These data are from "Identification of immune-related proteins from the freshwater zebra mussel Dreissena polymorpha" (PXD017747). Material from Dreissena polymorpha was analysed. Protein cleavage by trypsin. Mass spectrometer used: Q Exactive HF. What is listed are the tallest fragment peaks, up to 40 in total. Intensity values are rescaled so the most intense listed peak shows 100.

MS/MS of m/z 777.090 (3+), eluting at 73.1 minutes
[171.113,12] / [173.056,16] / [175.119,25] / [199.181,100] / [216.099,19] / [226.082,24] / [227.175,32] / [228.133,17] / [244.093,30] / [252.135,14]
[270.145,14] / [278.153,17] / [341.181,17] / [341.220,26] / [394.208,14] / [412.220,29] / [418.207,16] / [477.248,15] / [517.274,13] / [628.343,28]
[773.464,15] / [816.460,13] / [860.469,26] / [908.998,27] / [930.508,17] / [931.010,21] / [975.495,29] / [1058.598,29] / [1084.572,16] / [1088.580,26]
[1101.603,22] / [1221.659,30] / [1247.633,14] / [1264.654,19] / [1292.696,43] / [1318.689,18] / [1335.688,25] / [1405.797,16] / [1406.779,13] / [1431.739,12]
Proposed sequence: not identified